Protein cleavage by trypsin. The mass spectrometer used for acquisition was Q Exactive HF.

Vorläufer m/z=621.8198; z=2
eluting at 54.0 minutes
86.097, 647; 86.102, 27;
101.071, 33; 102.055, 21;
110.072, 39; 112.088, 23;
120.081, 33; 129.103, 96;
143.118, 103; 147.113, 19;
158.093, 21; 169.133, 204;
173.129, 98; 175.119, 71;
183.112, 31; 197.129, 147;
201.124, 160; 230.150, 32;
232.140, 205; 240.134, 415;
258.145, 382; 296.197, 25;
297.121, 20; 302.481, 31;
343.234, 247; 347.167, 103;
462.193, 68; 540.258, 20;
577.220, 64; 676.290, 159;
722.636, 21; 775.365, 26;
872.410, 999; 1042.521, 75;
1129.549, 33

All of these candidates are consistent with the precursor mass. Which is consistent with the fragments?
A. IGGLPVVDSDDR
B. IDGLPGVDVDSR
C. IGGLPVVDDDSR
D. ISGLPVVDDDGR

Choice D (ISGLPVVDDDGR).

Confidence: 0.99
Interpreted peaks:
m/z 86.097: imm. L/I
m/z 112.088: imm. R-NH3
m/z 158.093: y1-NH3
m/z 169.133: PV-CO internal
m/z 173.129: a2
m/z 175.119: y1
m/z 183.112: b2-H2O
m/z 197.129: PV internal
m/z 201.124: b2
m/z 230.150: a3
m/z 232.140: y2
m/z 240.134: b3-H2O
m/z 258.145: b3
m/z 296.197: PVV internal
m/z 347.167: y3
m/z 462.193: y4
m/z 577.220: y5
m/z 676.290: y6
m/z 775.365: y7
m/z 872.410: y8
m/z 1042.521: y10
m/z 1129.549: y11